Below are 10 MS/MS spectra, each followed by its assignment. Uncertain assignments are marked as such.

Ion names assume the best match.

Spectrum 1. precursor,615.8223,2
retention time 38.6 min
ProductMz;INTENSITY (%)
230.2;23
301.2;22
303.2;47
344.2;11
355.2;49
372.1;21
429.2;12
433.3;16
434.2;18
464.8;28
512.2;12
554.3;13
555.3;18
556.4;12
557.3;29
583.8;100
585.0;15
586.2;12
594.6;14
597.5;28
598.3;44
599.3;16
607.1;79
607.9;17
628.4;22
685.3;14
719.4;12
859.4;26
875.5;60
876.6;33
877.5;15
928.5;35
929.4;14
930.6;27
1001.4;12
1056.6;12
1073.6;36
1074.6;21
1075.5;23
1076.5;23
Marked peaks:
* 303.2 = y3
* 859.4 = y9
* 930.6 = y10
* 301.2 = b1
* 372.1 = b2
* 429.2 = b3
* 557.3 = b4
* 628.4 = b5
* 685.3 = b6
* 928.5 = b8
* 1056.6 = b10
* 344.2 = a2
* 607.1 = prec-H2O^2+
* 929.4 = b8 M+1
Best match: [+229.1629]-AAGQAGNEAGR, 0.99
Molecular formula: C46[13C]4H84N17[15N]O18 | Cleavages seen: 8 of 10 | Measured neutral mass: 1229.630 Da

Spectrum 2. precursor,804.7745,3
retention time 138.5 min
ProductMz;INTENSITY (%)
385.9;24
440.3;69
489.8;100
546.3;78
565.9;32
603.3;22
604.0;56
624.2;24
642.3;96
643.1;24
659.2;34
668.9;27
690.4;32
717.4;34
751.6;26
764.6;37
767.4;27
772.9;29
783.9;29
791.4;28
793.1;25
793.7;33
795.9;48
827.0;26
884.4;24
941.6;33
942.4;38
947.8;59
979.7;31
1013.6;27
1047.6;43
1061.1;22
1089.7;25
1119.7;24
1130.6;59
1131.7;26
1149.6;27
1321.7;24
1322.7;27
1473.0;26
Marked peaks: none
Best match: no reliable match
Measured neutral mass: 2411.302 Da

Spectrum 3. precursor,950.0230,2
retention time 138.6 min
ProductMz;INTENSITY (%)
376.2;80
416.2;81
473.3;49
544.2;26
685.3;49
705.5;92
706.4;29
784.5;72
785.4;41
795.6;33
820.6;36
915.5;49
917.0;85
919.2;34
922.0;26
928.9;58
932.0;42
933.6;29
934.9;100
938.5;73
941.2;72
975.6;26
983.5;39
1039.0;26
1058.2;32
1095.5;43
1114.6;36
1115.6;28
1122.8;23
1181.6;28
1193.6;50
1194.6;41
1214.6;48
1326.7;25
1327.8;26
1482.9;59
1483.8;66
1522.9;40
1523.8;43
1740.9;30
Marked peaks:
* 376.2 = y1
* 705.5 = y4
* 820.6 = y5
* 983.5 = y6
* 1114.6 = y7
* 1326.7 = y9
* 1482.9 = y11
* 416.2 = b2
* 473.3 = b3
* 685.3 = b5
* 784.5 = b6
* 915.5 = b7
* 1193.6 = b9
* 1522.9 = b12
* 544.2 = a4
* 706.4 = y4 M+1
* 785.4 = b6 M+1
* 1115.6 = y7 M+1
* 1194.6 = b9 M+1
* 1327.8 = y9 M+1
* 1483.8 = y11 M+1
* 1523.8 = b12 M+1
Best match: [+229.1629]-ADGVIVMYDLTDK[+229.1629] via the M+1 peak, 0.99
Molecular formula: C79[13C]8H142N16[15N]2O26S | Cleavages seen: 9 of 12 | Measured neutral mass: 1898.031 Da (M+1 peak)

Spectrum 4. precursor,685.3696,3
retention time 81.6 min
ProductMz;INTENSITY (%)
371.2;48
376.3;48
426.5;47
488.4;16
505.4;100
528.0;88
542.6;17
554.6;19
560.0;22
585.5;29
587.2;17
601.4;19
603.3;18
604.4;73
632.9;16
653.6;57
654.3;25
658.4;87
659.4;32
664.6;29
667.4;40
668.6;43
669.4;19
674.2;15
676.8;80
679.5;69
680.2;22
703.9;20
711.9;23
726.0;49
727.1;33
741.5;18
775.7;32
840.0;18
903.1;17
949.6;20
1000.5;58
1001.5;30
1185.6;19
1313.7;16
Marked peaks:
* 376.3 = y1
* 505.4 = y2
* 604.4 = y3
* 741.5 = y4
* 371.2 = y4^2+
* 528.0 = y7^2+
* 585.5 = y8^2+
* 601.4 = b3
* 1000.5 = b7
* 1185.6 = b9
* 1313.7 = b10
* 726.0 = b11^2+
* 775.7 = b12^2+
* 488.4 = y2-NH3
* 587.2 = y3-NH3
* 679.5 = prec-H2O^3+
* 1001.5 = b7 M+1
Best match: [+229.1629]-ELEVQGN[+0.9840]GQQHVEK[+229.1629], 0.98
Molecular formula: C82[13C]8H146N22[15N]2O30 | Cleavages seen: 8 of 13 | Measured neutral mass: 2053.087 Da

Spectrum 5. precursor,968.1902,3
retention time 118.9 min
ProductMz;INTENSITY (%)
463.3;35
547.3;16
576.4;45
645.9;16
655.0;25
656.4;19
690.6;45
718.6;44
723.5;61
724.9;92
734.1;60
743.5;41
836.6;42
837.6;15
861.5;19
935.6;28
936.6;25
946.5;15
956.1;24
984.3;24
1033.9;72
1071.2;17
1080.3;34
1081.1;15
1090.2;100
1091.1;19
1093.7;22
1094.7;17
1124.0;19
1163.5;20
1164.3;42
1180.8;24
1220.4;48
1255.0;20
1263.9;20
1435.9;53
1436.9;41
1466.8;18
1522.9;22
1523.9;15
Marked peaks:
* 463.3 = y2
* 576.4 = y3
* 723.5 = y4
* 836.6 = y5
* 935.6 = y6
* 1093.7 = y8
* 1180.8 = y9
* 1435.9 = y12
* 718.6 = y12^2+
* 1522.9 = y13
* 1080.3 = y20^2+
* 1124.0 = y21^2+
* 656.4 = b4
* 743.5 = b5
* 655.0 = b11^2+
* 690.6 = b12^2+
* 1466.8 = b13
* 734.1 = b13^2+
* 984.3 = b19^2+
* 1033.9 = b20^2+
* 1090.2 = b21^2+
* 1220.4 = b23^2+
* 1263.9 = b24^2+
* 1071.2 = y20-H2O^2+
* 724.9 = b13-H2O^2+
* 1255.0 = b24-H2O^2+
* 547.3 = b9^2+ or y8^2+
* 861.5 = y15^2+ or b16^2+
* 837.6 = y5 M+1
* 1094.7 = y8 M+1
* 1436.9 = y12 M+1
* 1523.9 = y13 M+1
Best match: [+229.1629]-SMAHSPGPVSQASPGTSSAVLFLSK[+229.1629] via the M+1 peak, 0.99
Molecular formula: C122[13C]8H211N31[15N]2O39S | Cleavages seen: 13 of 24 | Measured neutral mass: 2901.549 Da (M+1 peak)

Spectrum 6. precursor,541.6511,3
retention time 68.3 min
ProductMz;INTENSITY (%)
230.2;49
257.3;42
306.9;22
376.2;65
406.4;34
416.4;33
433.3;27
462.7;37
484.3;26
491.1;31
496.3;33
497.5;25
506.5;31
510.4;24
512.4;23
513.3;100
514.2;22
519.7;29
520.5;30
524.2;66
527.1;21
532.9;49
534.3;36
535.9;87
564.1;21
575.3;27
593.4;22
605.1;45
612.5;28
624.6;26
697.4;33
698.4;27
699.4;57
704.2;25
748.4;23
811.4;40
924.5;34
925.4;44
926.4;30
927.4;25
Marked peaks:
* 376.2 = y1
* 513.3 = y2
* 612.5 = y3
* 306.9 = y3^2+
* 699.4 = y4
* 512.4 = b4
* 697.4 = b6
* 811.4 = b7
* 406.4 = b7^2+
* 924.5 = b8
* 462.7 = b8^2+
* 506.5 = b9^2+
* 624.6 = b11^2+
* 484.3 = a4
* 535.9 = prec-H2O^3+
* 514.2 = y2 M+1
Best match: [+229.1629]-PGGAGQNISVHK[+229.1629], 0.99
Molecular formula: C65[13C]8H121N19[15N]2O20 | Cleavages seen: 7 of 11 | Measured neutral mass: 1621.931 Da

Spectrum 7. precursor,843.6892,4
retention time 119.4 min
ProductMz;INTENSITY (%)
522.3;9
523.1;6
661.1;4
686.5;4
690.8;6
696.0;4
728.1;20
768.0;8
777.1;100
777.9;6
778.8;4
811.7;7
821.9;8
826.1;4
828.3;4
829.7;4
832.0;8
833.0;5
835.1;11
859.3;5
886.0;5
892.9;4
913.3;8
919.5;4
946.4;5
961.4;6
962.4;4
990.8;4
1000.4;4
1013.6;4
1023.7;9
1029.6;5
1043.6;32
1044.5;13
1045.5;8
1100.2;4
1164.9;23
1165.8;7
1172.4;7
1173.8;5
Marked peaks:
* 946.4 = y8
* 522.3 = y9^2+
* 1172.4 = y10
* 892.9 = b14^2+
* 1100.2 = b18^2+
* 1164.9 = b19^2+
* 777.1 = b19^3+
* 1043.6 = y9 or b17^2+
Best match: [+229.1629]-ETSIELDVHHPPTVTLSIEPQTVQEGER via the M+1 peak, 0.90
Molecular formula: C143[13C]4H237N38[15N]O51 | Cleavages seen: 4 of 27 | Measured neutral mass: 3370.728 Da (M+1 peak)

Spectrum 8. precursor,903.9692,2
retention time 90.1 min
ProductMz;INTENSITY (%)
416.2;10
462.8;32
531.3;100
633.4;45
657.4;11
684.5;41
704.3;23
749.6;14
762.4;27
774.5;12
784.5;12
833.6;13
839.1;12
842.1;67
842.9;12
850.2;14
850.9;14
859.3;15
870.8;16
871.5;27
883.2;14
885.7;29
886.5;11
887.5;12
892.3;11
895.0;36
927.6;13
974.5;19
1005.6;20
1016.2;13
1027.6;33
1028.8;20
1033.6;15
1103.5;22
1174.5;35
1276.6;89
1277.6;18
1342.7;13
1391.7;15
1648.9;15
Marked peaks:
* 633.4 = y3
* 704.3 = y4
* 833.6 = y5
* 1033.6 = y7
* 1276.6 = y10
* 1391.7 = y11
* 416.2 = b2
* 531.3 = b3
* 774.5 = b6
* 974.5 = b8
* 1103.5 = b9
* 1174.5 = b10
* 657.4 = b5-H2O
* 895.0 = prec-H2O^2+
* 1277.6 = y10 M+1
Best match: [+229.1629]-SVN[+0.9840]GSVAEEAPC[+57.0215]K[+229.1629], 0.98
Molecular formula: C70[13C]8H129N17[15N]2O27S | Cleavages seen: 6 of 12 | Measured neutral mass: 1805.924 Da

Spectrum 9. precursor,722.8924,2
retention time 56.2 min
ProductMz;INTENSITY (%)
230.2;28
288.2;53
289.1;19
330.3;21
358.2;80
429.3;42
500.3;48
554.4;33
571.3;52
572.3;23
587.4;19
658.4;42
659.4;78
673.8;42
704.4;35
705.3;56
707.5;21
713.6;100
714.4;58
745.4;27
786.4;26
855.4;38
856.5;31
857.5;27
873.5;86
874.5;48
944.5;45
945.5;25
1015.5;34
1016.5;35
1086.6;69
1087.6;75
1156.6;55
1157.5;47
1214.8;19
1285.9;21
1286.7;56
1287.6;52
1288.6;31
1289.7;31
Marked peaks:
* 288.2 = y2
* 571.3 = y5
* 786.4 = y7
* 944.5 = y9
* 1015.5 = y10
* 1086.6 = y11
* 358.2 = b1
* 429.3 = b2
* 500.3 = b3
* 587.4 = b4
* 658.4 = b5
* 745.4 = b6
* 873.5 = b7
* 1156.6 = b10
* 855.4 = b7-H2O
* 330.3 = a1
* 713.6 = prec-H2O^2+
* 572.3 = y5 M+1
* 874.5 = b7 M+1
* 945.5 = y9 M+1
* 1157.5 = b10 M+1
Best match: [+229.1629]-QAASASQPGELR via the M+1 peak, 0.99
Molecular formula: C57[13C]4H103N18[15N]O21 | Cleavages seen: 8 of 11 | Measured neutral mass: 1443.770 Da (M+1 peak)

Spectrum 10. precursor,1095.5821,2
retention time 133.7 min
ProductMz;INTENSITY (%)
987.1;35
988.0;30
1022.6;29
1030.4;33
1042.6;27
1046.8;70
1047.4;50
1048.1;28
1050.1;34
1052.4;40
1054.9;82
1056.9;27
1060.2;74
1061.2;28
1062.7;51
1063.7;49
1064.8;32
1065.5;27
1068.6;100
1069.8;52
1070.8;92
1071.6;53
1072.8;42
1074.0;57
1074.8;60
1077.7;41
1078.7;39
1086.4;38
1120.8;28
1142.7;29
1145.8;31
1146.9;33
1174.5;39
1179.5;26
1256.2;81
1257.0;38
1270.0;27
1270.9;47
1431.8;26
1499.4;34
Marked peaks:
* 1174.5 = y11
* 1431.8 = y14
Best match: [+229.1629]-ESAIQGSLASLEAEQASIR via the M+1 peak, 0.45
Measured neutral mass: 2189.150 Da (M+1 peak)

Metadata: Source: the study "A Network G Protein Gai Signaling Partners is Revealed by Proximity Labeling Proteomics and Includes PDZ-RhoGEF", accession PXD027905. The sample was sourced from Homo sapiens. The study used BioID2 proximity labeling in intact cells to find proteins that selectively interact with the GTP-bound (active) form of Gαi1. Biotinylated proteins from cells expressing BioID2-tagged Gαi1 constructs, including a constitutively active mutant, were compared by TMT 10-plex quantitative proteomics. All conditions are multiplexed in one pooled, fractionated sample. Digested with trypsin. The mass spectrometer used was Orbitrap Fusion, with CID as the fragmentation method. Fragment tolerance: 0.5 m/z.